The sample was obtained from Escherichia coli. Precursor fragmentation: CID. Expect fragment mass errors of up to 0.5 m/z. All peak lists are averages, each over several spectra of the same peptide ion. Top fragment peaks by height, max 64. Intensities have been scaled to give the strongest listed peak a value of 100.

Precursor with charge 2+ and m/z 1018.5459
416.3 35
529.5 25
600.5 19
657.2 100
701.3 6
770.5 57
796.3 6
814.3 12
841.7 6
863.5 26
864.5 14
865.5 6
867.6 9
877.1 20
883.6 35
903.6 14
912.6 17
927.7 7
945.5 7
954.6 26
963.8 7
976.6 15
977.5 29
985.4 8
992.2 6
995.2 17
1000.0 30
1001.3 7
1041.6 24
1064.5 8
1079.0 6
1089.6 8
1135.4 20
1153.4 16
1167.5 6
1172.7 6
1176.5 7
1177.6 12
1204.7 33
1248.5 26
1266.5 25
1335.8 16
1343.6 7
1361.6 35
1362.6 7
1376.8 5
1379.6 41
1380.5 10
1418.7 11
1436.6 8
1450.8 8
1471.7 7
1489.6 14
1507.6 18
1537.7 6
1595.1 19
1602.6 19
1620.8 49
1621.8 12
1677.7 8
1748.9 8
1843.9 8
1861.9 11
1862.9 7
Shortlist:
* VIAGTGSDMYSAIIGAIGALR: 99%
Modifications: none
Molecular formula: C89H150N24O28S
Matched intensity: 77%
Bonds covered: 17 of 20
Labelled peaks: y4 416.3, y5 529.5, y6 600.5, y7 657.2, y8 770.5, y9 883.6, y10 954.6, y11 1041.6, y12 1204.7, y13 1335.8, y14 1450.8, y15 1537.7, y18^2 877.1, y19^2 912.6, b8 701.3, b10 995.2, b12 1153.4, b13 1266.5, b14 1379.6, b15 1436.6, b16 1507.6, b17 1620.8, b18 1677.7, b19 1748.9, b20 1861.9, y19-18^2 903.6, b9-18 814.3, b10-18 977.5, b11-18 1064.5, b12-18 1135.4, b13-18 1248.5, b14-18 1361.6, b15-18 1418.7, b16-18 1489.6, b20-18 1843.9, b14-18 iso1 1362.6, b14 iso1 1380.5, b17 iso1 1621.8, b20 iso1 1862.9